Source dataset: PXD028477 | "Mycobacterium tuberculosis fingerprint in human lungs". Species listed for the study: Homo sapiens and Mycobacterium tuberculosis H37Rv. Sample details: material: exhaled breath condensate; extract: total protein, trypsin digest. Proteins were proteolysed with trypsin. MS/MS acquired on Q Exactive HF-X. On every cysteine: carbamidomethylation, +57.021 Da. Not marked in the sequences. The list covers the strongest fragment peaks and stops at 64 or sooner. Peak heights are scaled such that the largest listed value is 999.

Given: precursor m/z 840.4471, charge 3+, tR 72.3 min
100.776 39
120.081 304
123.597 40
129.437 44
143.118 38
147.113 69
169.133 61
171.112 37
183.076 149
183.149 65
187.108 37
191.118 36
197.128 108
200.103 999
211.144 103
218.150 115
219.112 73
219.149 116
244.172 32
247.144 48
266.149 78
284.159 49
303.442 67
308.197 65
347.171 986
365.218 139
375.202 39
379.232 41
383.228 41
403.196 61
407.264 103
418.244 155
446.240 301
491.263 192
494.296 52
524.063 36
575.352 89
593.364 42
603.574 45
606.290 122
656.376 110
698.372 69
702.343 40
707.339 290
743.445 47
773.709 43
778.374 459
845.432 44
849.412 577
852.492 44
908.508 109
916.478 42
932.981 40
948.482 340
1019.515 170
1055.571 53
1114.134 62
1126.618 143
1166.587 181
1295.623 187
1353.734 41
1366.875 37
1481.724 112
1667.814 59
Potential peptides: {"AQFVPLPVSVSVEFAVAATDCIAK": 0.99}
PTMs: only the fixed ones
Formula: C115H183N27O34S
Calculated monoisotopic mass: 2518.3141 Da
Bonds covered: 17 of 23
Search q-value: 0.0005
From protein: Alpha-2-HS-glycoprotein (AHSG, P12763)
What each peak is:
147.113 → y1+
218.150 → y2+
491.263 → y4+
606.290 → y5+
707.339 → y6+
778.374 → y7+
849.412 → y8+
948.482 → y9+
1019.515 → y10+
1166.587 → y11+
1295.623 → y12+
1481.724 → y14+
1667.814 → y16+
200.103 → b2+
347.171 → b3+
446.240 → b4+
656.376 → b6+
852.492 → b8+
1353.734 → b13+
183.076 → b2-NH3+
418.244 → a4+
143.118 → int. AV-CO
169.133 → int. VP-CO
171.112 → int. AV
183.149 → int. PL-CO
187.108 → int. VS
191.118 → int. FA-CO
197.128 → int. VP
211.144 → int. PL
219.112 → int. FA
219.149 → int. FV-CO
247.144 → int. FV
266.149 → int. PVS-H2O
284.159 → int. PVS
308.197 → int. PLP
375.202 → int. QFV
383.228 → int. PVSV
407.264 → int. VPLP
494.296 → int. PLPVS
593.364 → int. PLPVSV
120.081 → F immonium